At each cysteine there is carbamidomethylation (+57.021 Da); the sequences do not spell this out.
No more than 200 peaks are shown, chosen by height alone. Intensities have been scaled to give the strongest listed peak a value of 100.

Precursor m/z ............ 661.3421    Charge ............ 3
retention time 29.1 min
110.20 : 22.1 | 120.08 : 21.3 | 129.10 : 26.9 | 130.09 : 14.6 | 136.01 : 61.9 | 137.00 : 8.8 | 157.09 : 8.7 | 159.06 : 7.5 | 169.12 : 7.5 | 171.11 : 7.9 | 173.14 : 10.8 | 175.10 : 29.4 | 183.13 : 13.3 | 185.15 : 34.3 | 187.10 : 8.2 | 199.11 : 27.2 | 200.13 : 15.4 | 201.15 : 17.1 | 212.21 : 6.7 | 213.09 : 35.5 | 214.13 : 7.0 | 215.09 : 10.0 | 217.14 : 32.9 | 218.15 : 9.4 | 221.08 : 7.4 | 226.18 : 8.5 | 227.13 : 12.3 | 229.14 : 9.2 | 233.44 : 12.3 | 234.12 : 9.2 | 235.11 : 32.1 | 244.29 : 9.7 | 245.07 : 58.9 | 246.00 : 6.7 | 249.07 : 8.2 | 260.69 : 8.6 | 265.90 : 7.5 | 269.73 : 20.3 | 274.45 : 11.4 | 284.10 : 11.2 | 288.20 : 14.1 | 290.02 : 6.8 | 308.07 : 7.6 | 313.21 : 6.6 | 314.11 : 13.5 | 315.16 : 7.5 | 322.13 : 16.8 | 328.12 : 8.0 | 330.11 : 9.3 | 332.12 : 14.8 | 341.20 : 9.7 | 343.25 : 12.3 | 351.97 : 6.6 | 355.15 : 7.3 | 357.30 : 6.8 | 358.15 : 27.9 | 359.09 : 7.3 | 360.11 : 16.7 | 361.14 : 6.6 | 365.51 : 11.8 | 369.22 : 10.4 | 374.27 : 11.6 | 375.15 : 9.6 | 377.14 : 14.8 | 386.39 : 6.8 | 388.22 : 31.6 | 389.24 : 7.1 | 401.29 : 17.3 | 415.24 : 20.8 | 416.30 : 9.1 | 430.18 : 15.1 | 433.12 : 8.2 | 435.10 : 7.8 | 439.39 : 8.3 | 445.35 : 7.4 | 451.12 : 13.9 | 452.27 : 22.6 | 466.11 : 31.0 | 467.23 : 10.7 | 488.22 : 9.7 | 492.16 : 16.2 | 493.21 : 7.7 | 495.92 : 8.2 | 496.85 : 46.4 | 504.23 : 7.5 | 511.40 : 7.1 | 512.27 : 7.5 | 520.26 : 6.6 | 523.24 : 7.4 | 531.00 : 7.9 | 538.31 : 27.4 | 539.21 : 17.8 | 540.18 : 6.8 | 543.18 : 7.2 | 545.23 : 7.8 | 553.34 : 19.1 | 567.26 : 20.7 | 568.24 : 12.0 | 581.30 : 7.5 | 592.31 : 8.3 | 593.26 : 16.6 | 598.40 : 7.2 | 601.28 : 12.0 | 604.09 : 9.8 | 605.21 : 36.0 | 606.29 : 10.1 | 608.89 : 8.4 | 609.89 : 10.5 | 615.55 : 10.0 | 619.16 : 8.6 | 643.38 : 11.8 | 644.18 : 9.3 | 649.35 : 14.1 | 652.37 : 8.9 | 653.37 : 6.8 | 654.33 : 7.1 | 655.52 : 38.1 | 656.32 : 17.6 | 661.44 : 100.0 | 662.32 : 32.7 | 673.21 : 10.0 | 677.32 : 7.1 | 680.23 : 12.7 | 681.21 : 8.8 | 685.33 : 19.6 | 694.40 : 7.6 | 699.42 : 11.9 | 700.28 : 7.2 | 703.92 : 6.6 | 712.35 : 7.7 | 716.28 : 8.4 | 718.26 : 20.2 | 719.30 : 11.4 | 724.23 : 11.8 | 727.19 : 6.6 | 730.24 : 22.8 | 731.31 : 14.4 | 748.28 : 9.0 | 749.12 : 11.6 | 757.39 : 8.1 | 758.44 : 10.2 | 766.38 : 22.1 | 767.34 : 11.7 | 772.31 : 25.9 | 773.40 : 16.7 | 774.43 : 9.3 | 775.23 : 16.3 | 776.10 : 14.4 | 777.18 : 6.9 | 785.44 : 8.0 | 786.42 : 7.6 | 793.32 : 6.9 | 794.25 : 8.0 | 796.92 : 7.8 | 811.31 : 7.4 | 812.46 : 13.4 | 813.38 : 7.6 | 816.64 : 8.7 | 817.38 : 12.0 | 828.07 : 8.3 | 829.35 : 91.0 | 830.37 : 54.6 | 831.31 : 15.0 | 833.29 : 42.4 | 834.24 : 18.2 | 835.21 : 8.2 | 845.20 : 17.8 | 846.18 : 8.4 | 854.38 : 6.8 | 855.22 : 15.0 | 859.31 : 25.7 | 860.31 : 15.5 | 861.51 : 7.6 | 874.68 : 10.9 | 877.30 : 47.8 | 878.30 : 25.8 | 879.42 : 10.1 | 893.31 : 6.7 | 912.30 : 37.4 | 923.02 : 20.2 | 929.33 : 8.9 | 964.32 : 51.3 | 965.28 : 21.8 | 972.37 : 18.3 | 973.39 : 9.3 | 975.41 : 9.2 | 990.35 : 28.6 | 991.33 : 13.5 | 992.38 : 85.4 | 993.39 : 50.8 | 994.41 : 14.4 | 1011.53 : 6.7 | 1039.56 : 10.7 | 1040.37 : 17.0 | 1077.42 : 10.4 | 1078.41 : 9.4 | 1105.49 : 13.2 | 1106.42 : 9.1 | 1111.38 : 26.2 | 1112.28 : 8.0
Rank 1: HPDTPLSELYGSFHLLR [0.99]
Mods: none
Chemical formula: C91H136N24O26
Calculated monoisotopic mass: 1981.0058 Da
Precursor error: -0.7 ppm
Backbone bonds with an ion: 13 of 16
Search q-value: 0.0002
Species: Drosophila melanogaster
Neutral mass: 1981.004 Da
Order not fixed by the main ion series: D3-T4, P5-S7
Peak identities:
y1 175.10
y2 288.20
y3 401.29
y4 538.31
y5 685.33
y6 772.31
y7 829.35
y8 992.38
y8^2+ 496.85
y9 1105.49
y9^2+ 553.34
y13^2+ 766.38
y13^3+ 511.40
y15^2+ 874.68
y16^2+ 923.02
b2 235.11
b4 451.12
b7 748.28
b8 877.30
b8^2+ 439.39
b9 990.35
b9^2+ 495.92
b12^2+ 649.35
parent-H2O^3+ 655.52
imm F 120.08
imm Y 136.01
y6 isotope 773.40
y7 isotope 830.37
b8 isotope 878.30
b9 isotope 991.33
y8 isotope 993.39
y9 isotope 1106.42

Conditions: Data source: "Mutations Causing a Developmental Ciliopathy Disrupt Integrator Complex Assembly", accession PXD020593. Species listed for the study: Drosophila melanogaster and Homo sapiens. Cleaved with trypsin. Acquisition was done on Orbitrap Fusion. Expect fragment mass errors of up to 0.5 m/z.